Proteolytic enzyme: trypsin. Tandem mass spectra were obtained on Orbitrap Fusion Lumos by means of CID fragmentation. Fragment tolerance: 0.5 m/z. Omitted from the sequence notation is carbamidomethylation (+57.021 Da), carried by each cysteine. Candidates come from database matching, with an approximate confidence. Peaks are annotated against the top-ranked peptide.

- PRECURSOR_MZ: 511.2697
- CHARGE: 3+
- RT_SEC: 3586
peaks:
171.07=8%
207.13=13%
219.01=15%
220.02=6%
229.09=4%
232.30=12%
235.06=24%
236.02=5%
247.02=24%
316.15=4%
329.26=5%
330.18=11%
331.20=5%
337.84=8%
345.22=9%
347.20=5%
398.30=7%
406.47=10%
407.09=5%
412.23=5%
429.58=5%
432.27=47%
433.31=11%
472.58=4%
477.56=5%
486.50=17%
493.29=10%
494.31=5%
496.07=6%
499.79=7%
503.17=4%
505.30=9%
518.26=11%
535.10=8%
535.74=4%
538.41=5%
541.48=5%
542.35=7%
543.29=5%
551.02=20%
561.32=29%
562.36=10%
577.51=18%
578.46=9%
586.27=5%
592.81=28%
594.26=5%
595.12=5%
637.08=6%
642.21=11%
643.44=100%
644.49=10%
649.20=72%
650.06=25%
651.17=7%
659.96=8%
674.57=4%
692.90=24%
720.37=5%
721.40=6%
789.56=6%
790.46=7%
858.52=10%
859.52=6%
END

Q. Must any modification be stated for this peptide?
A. None to report.

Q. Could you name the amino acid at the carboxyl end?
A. Arginine (R)

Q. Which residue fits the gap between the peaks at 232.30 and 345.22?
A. The interval measures 112.92 and matches leucine or isoleucine (L/I), residue mass 113.08.

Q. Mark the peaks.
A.
- y2 +GR, 232.30
- y3 +L, 345.22
- y4 +S, 432.27
- y5 +E, 561.32
- y6 +L, 674.57
- y6(2+), 337.84
- y7 +D, 789.56
- b7, 858.52
- b8(2+) +L, 486.50
- b9(2+) +E, 551.02
- precursor-H2O(3+), 505.30
- y4 iso1, 433.31
- y5 iso1, 562.36
- b7 iso1, 859.52

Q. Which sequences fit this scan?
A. WKLSPMDLESLGR
Confidence: 99%

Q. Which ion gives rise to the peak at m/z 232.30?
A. Peak m/z 232.30 -> y2: the last 2 residues (GR), charge 1+.

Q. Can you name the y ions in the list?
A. y2, y3, y4, y5, y6 and y7.